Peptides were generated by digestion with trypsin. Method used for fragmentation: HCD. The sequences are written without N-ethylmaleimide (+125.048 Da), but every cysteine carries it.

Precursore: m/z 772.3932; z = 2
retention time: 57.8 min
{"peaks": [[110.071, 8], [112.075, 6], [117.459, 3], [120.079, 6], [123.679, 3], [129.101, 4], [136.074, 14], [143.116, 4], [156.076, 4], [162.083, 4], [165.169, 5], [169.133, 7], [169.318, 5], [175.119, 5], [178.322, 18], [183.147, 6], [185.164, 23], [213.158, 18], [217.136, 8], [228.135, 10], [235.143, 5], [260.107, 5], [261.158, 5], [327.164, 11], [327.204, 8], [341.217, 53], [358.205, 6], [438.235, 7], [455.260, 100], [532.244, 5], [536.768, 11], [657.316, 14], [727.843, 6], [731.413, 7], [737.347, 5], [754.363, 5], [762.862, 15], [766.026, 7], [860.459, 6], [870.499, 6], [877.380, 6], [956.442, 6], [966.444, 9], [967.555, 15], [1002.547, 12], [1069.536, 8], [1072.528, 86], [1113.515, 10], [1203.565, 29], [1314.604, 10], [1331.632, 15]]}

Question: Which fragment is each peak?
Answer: 261.158 -> y2 +NK, 358.205 -> y3 +P, 455.260 -> y4 +P, 731.413 -> y6 +YL, 860.459 -> y7 +E, 1072.528 -> y9 +PD, 536.768 -> y9^2, 1203.565 -> y10 +M, 1331.632 -> y11 +Q, 213.158 -> b2 +IV, 341.217 -> b3 +Q, 129.101 -> y1-18, 438.235 -> y4-17, 1314.604 -> y11-17, 657.316 -> y11-18^2, 185.164 -> a2, 228.135 -> int(VQ), 260.107 -> int(QM), 136.074 -> imm(Y)

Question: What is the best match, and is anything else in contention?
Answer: IVQMPDEYLPPNK
Probability: 99%
Alternative assignments: -

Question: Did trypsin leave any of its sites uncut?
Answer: No, none.

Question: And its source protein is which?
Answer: RHTO0S08e05204g1_1 (RHTO0S_08e05204g, A0A061B7A1, Rhodotorula toruloides), residues 200 to 212; number of other genes with the same peptide: 1.

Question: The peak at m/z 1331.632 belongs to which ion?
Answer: The ion y11 accounts for m/z 1331.632: the last 11 residues (QMPDEYLPPNK), charge 1+.

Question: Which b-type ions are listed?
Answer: b2 and b3.